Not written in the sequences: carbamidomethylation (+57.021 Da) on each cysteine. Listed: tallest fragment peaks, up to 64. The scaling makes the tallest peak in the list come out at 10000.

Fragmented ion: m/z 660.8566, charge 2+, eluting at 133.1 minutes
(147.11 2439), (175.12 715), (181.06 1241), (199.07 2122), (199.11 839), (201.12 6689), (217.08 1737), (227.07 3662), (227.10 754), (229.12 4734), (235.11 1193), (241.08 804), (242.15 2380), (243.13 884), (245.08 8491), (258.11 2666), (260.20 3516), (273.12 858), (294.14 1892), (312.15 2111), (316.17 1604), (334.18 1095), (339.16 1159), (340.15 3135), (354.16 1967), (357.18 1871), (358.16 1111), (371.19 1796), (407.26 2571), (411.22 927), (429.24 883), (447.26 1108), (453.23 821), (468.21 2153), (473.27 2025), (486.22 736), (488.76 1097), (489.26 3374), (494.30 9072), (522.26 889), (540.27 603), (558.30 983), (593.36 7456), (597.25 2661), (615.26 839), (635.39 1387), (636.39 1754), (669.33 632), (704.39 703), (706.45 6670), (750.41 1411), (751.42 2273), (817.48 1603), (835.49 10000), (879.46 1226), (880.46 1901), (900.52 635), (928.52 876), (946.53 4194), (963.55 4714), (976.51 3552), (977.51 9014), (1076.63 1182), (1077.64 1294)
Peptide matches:
1) EDLQEIVSFLK (firm)
Theoretical neutral mass: 1319.6973 Da; Matched intensity: 68%; Bonds covered: 9 of 10; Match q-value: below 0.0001; Protein's organism: Bdellovibrio bacteriovorus
Assignments: y1 = 147.11; y2 = 260.20; y3 = 407.26; y4 = 494.30; y5 = 593.36; y6 = 706.45; y7 = 835.49; y8 = 963.55; y9 = 1076.63; b2 = 245.08; b3 = 358.16; b4 = 486.22; b5 = 615.26; y7-H2O = 817.48; y8-NH3 = 946.53; y8-H2O^2 = 473.27; b2-H2O = 227.07; b3-H2O = 340.15; b4-H2O = 468.21; b5-H2O = 597.25; a2 = 217.08; internal-DL-CO = 201.12; internal-DL = 229.12; internal-SF = 235.11; internal-LQ = 242.15; internal-EI = 243.13; internal-QE = 258.11; internal-VSF-H2O = 316.17; internal-VSF = 334.18; internal-DLQ = 357.18; internal-LQE = 371.19; internal-IVSF = 447.26

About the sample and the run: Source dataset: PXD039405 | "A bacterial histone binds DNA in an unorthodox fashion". Sample details: organism: Bdellovibrio bacteriovorus; material: cells; extract: whole cell extract; method: Q Exactive, HCD, 120 min gradient. The digestion used trypsin. The method of fragmentation was HCD.